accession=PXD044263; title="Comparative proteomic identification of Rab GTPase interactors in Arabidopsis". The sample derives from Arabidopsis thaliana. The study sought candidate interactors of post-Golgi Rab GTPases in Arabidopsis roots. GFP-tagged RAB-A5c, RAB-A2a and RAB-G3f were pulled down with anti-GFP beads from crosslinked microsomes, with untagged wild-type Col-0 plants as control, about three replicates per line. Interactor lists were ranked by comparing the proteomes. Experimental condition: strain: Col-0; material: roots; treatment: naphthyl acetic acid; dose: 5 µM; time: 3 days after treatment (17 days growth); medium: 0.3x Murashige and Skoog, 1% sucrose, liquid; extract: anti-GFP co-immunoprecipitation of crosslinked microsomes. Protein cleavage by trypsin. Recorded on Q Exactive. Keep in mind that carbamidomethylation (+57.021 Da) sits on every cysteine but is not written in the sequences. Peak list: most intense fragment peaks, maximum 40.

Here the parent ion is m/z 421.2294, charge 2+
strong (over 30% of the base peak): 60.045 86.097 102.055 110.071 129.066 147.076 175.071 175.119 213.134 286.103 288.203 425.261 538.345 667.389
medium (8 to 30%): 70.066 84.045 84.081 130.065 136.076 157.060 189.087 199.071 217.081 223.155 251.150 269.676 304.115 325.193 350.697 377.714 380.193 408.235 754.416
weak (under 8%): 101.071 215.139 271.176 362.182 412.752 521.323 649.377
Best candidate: SSELHIR
Estimated confidence: very high, 99%
Modifications: none | Elemental formula: C35H60N12O12 | Mass error: -1.3 ppm | Matched intensity: 87% | Backbone bonds with an ion: 6 of 6 | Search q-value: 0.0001 | Order not fixed by the main ion series: none
Explained peaks:
  102.06 Imm-E
  425.26 y3
  538.35 y4
  175.12 y1
  147.08 a2
  60.05 a1
  110.07 Imm-H
  288.20 y2
  86.10 Imm-L/I
  667.39 y5
  286.10 b3-H2O
  175.07 b2
  269.68 y4++
  84.05 Imm-E-H2O
  325.19 y5-H2O++
  157.06 b2-H2O
  251.15 internal-LH
  189.09 internal-SE-CO
  377.71 y6++
  217.08 internal-SE
  408.24 y3-NH3
  754.42 y6
  223.16 internal-LH-CO
  304.12 b3
  199.07 internal-SE-H2O
  380.19 internal-ELH
  649.38 y5-H2O
  521.32 y4-NH3
  362.18 internal-ELH-H2O
  271.18 y2-NH3